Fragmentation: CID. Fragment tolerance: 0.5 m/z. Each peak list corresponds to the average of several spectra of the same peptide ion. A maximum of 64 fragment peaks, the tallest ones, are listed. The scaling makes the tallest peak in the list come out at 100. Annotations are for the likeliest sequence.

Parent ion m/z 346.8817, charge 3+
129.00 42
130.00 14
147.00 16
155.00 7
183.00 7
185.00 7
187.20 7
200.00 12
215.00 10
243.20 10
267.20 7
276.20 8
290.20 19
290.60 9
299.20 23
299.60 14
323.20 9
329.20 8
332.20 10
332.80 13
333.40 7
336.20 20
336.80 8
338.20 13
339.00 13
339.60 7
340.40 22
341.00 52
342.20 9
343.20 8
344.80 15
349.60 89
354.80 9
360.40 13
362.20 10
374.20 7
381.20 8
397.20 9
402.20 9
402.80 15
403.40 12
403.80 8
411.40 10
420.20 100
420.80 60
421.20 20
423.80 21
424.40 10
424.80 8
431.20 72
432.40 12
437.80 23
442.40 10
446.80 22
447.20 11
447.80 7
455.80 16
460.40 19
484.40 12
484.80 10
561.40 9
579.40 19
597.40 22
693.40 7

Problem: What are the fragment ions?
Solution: 147.00 = y1 +K, 460.40 = y4 +LTV, 597.40 = y5 +H, 299.20 = y5++, 420.20 = y7++ +LE, 484.40 = y8++ +K, 442.40 = b4, 579.40 = b5 +H, 397.20 = b7++ +LT, 446.80 = b8++ +V, 129.00 = y1-H2O, 329.20 = y3-H2O, 200.00 = b2 or y5+++, 290.20 = b5++ or y5-H2O++, 341.00 = parent-H2O+++

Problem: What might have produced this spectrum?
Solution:
- AKLEHLTVK (0.99)

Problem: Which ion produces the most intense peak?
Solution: The peak at m/z 420.20 is the ion y7++, which here means the last 7 residues (LEHLTVK), charge 2+.

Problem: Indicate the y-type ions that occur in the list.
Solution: y1, y4, y5, y7 and y8.